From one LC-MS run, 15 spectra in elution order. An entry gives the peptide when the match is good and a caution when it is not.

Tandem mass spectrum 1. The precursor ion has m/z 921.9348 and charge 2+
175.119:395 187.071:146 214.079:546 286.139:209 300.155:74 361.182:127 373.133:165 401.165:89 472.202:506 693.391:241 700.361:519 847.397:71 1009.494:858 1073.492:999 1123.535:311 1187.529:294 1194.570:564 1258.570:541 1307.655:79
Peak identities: y1 (175.119), b2 (187.071), b3 (286.139), internal N(deam)AI (300.155), y3 (361.182), b4 (401.165), b5 (472.202), y6 (700.361), y7 (847.397), y9-CH4SO (1009.494), y9 (1073.492), y10-CH4SO (1123.535), y10 (1187.529), y11-CH4SO (1194.570), y11 (1258.570), y12-CH4SO (1307.655)
Leading candidate: DAVN(deam)AIANPQ(deam)M(ox)PEIGER
Assignment confidence: 0.99
Elemental formula: C76H123N21O30S; Measured neutral mass: 1841.855 Da

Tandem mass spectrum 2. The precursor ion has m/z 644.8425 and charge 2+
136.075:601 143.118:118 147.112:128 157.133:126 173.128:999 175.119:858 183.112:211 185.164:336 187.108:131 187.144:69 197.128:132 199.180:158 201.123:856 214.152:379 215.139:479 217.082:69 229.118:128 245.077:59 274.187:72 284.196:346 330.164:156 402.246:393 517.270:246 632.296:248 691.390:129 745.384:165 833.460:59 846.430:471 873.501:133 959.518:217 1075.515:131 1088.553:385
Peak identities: a2 (173.128), y1 (175.119), b2-H2O (183.112), internal IT-CO (187.144), internal IT-H2O (197.128), b2 (201.123), internal IT (215.139), internal VE (229.118), b3 (330.164), y4 (402.246), y5 (517.270), y6 (632.296), y7 (745.384), y8 (846.430), y9 (959.518), y10 (1088.553)
Leading candidate: TVEITLN(deam)DGGLR
Assignment confidence: 0.99
Elemental formula: C54H93N15O21; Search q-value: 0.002; Measured neutral mass: 1287.670 Da

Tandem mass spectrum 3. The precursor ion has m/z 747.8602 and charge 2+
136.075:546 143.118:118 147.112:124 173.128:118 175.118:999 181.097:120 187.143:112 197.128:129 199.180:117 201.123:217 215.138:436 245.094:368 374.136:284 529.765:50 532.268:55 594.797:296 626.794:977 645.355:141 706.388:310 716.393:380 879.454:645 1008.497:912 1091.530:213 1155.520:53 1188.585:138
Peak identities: imm(Y) (136.075), y1 (175.118), a2 (215.138), internal PM(ox) (245.094), internal PM(ox)E (374.136), y4 (532.268), y10-CH4SO++ (594.797), y10++ (626.794), y5 (645.355), y6 (716.393), y7 (879.454), y8 (1008.497), y9-CH4SO (1091.530), y9 (1155.520), y10-CH4SO (1188.585)
Leading candidate: ELPM(ox)EYALELN(deam)R
Assignment confidence: 0.98
Elemental formula: C65H103N15O23S; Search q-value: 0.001; Measured neutral mass: 1493.706 Da

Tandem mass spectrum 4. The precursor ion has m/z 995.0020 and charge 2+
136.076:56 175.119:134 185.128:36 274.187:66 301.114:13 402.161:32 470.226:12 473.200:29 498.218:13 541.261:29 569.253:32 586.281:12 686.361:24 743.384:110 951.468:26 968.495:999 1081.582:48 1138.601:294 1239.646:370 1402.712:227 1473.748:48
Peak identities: imm(Y) (136.076), y1 (175.119), b2 (185.128), y2 (274.187), internal DNA (301.114), internal ATDN (402.161), b5-NH3 (498.218), b6-NH3 (569.253), b6 (586.281), y5 (686.361), y6 (743.384), y8-NH3 (951.468), y8 (968.495), y9 (1081.582), y10 (1138.601), y11 (1239.646), y12 (1402.712), y13 (1473.748)
Leading candidate: IATDNAYTGLPQGPWEVR isolated at M+1
Assignment confidence: 0.99
Elemental formula: C89H134N24O28; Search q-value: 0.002; Measured neutral mass: 1987.989 Da (M+1 peak)

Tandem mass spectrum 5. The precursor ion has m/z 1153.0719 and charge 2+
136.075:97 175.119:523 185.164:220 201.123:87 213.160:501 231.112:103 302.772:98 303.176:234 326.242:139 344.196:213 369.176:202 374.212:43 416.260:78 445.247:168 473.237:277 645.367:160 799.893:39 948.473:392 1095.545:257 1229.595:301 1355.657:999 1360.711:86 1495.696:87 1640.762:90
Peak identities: imm(Y) (136.075), y1 (175.119), a2 (185.164), internal TV (201.123), b2 (213.160), y2 (303.176), b3 (326.242), y3 (374.212), y4 (445.247), y6 (645.367), y9 (948.473), y10 (1095.545), y12 (1355.657)
Leading candidate: LVIFGAGSGM(ox)PYFSTDTVAAQR isolated at M+1
Assignment confidence: 0.90
Elemental formula: C103H158N26O32S; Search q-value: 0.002; Measured neutral mass: 2304.129 Da (M+1 peak)

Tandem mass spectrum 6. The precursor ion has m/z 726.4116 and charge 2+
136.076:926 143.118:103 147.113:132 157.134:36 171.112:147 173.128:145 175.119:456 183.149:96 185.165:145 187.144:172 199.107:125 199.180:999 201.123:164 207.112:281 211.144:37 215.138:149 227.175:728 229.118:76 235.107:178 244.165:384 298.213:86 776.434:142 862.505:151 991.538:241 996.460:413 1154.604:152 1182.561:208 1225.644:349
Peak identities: imm(Y) (136.076), y1 (147.113), internal LP-CO (183.149), internal TL-CO (187.144), a2 (199.180), internal AY-CO (207.112), internal LP (211.144), internal TL (215.138), b2 (227.175), internal AY (235.107), y2 (244.165), b3 (298.213), y7 (862.505), y8 (991.538), y9 (1154.604), y10 (1225.644)
Leading candidate: LLAYQ(deam)YLQTLPK
Assignment confidence: 0.98
Elemental formula: C70H110N14O19; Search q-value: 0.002; Measured neutral mass: 1450.809 Da

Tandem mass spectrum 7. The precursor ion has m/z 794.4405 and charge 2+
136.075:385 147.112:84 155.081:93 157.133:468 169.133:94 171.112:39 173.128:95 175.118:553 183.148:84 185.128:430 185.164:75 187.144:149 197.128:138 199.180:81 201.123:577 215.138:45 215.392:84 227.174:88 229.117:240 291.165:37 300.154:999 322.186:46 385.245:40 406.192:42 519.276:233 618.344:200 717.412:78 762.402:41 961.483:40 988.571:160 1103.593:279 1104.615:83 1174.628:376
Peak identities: y1 (147.112), a2 (157.133), b2 (185.128), internal TL-CO (187.144), internal TL-H2O (197.128), internal LD-CO (201.123), internal TL (215.138), internal LD (229.117), y3 (291.165), b3 (300.154), y4 (406.192), y5 (519.276), y6 (618.344), y7 (717.412), y10 (988.571), y11 (1103.593), y12 (1174.628)
Leading candidate: ALDIADGTLVVLDGSK isolated at M+1
Assignment confidence: 0.99
Elemental formula: C69H119N17O25; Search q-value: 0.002; Measured neutral mass: 1586.866 Da (M+1 peak)

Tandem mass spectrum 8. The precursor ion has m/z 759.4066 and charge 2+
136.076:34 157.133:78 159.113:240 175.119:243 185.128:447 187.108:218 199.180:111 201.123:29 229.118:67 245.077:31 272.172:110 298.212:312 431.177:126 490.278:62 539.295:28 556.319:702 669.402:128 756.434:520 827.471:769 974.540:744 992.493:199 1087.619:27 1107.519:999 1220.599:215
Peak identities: a2 (157.133), y1 (175.119), b2 (185.128), internal ID-CO (201.123), internal ID (229.118), y2 (272.172), b3 (298.212), y4 (490.278), y8 (992.493), y9 (1107.519), y10 (1220.599)
Leading candidate: LALIDGQW(diox)VAFPR
Assignment confidence: 0.85
Alternatives: none of these (0.15)
Elemental formula: C71H108N18O19; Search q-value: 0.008; Measured neutral mass: 1516.799 Da

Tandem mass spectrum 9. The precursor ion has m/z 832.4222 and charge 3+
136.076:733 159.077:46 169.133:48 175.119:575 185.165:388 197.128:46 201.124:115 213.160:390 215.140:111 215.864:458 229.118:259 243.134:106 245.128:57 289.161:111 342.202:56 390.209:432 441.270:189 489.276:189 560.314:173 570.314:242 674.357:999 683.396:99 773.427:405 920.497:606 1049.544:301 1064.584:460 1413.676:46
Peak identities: imm(Y) (136.076), internal TG (159.077), y1 (175.119), a2 (185.165), internal VT (201.124), b2 (213.160), internal LE-CO (215.140), internal ID (229.118), internal LE (243.134), y3 (289.161), internal IID (342.202), y4 (390.209), b4 (441.270), y5 (489.276), y6 (560.314), y7 (674.357), b6 (683.396), y8 (773.427), y9 (920.497), y10 (1049.544), y14 (1413.676)
Leading candidate: VIIDLEPTEAGSGYEFVNAVTGGR isolated at M+1
Assignment confidence: 0.98
Elemental formula: C110H172N28O38; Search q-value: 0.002; Measured neutral mass: 2494.245 Da (M+1 peak)

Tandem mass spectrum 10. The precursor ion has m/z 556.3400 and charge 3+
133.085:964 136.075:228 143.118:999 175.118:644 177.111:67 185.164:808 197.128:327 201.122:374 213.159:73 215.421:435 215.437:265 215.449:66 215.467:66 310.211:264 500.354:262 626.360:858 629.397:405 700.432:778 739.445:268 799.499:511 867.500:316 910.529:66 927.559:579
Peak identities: y1 (175.118), internal LV-CO (185.164), internal LV (213.159), y4 (500.354), b7 (626.360), y5 (629.397), y6 (700.432), b8 (739.445), y7 (799.499), b9 (867.500), y8-NH3 (910.529), y8 (927.559)
Leading candidate: KGAALNAIQVAELLVR isolated at M+1
Assignment confidence: 0.90
Elemental formula: C74H132N22O21; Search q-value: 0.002; Measured neutral mass: 1665.998 Da (M+1 peak)

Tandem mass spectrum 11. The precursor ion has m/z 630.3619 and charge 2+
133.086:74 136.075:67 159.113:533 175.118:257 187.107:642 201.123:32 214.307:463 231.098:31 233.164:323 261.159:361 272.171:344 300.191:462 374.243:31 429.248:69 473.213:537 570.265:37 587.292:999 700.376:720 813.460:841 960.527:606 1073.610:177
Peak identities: a2 (159.113), y1 (175.118), b2 (187.107), internal LF-CO (233.164), internal LF (261.159), y2 (272.171), b3 (300.191), internal LFI (374.243), b4-H2O (429.248), y3-NH3 (473.213), y4-NH3 (570.265), y4 (587.292), y5 (700.376), y6 (813.460), y7 (960.527), y8 (1073.610)
Leading candidate: SVLFIIPW(diox)PR
Assignment confidence: 0.90
Elemental formula: C62H94N14O14; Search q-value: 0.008; Measured neutral mass: 1258.709 Da

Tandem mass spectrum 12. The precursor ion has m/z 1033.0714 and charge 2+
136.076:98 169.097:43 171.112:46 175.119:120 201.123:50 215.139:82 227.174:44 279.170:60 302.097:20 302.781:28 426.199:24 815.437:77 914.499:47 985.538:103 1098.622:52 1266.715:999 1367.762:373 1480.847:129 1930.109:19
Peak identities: internal PA (169.097), b2 (171.112), y1 (175.119), internal LT (215.139), internal LL (227.174), internal AN(deam)D (302.097), y8 (815.437), y9 (914.499), y10 (985.538), y11 (1098.622), y13 (1266.715), y14 (1367.762), y15 (1480.847)
Leading candidate: GLAN(deam)DLLTPALAVQLGEAAAR
Assignment confidence: 0.80
Alternatives: GLANDLLTPALAVQLGEAAAR isolated at M+1 (0.10)
Measured neutral mass: 2064.128 Da

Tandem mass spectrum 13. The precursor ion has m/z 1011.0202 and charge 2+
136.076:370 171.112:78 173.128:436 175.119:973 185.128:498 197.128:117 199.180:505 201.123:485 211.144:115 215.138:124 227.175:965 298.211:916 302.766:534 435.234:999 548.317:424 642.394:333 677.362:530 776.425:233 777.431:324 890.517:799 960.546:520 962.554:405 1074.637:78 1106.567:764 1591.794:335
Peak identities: imm(Y) (136.076), y1 (175.119), internal LA (185.128), a2 (199.180), internal LP (211.144), b2 (227.175), b3 (298.211), y3 (435.234), y4 (548.317), y5 (677.362), y6 (776.425), y6 13C (777.431), y8 (960.546), y13 (1591.794)
Leading candidate: LLAMEEEMLALVELPYR isolated at M+1
Assignment confidence: 0.90
Elemental formula: C91H150N20O27S2; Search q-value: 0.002; Measured neutral mass: 2020.026 Da (M+1 peak)

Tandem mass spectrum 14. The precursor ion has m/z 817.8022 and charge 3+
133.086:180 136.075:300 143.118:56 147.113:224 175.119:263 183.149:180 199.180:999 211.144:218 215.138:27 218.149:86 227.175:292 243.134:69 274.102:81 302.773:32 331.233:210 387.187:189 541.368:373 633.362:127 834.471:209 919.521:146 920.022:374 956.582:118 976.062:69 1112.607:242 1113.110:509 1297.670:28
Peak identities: y1 (147.113), internal PI-CO (183.149), a2 (199.180), internal PI (211.144), internal TL (215.138), y2 (218.149), b2 (227.175), internal LE (243.134), internal SDA (274.102), y3 (331.233), internal ISDA (387.187), y5 (541.368), y15++ (834.471), y17++ (919.521), y17++ 13C (920.022), y18++ (976.062), y21++ (1112.607), y21++ 13C (1113.110)
Leading candidate: LISDALGLGVDRVEQTLEPIIAK isolated at M+1
Assignment confidence: 0.90
Elemental formula: C109H188N28O35; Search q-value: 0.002; Measured neutral mass: 2450.385 Da (M+1 peak)

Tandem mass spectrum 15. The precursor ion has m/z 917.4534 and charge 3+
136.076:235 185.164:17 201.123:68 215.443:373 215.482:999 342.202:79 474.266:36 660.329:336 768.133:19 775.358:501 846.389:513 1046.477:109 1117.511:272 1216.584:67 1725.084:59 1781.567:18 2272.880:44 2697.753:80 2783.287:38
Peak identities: imm(Y) (136.076), a2 (201.123), b3 (342.202), y4 (474.266), y6 (660.329), y7 (775.358), y8 (846.389), y10 (1046.477), y11 (1117.511), y12 (1216.584)
Leading candidate: LDIVETLTEAGYEVVAEAADGEEAVR isolated at M+1
Assignment confidence: 0.45
Alternatives: LDIVETLTDAGYEIVAEAADGEEAVR isolated at M+1 (0.45)
Measured neutral mass: 2749.338 Da (M+1 peak)

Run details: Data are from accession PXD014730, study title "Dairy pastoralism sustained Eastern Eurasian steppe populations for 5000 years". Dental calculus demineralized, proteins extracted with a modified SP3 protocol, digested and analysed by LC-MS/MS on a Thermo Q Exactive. Sample conditions: organism: Homo sapiens (ancient); material: dental calculus; extract: demineralized, SP3 protein extraction. Protein digestion was performed with trypsin. MS used: Q Exactive.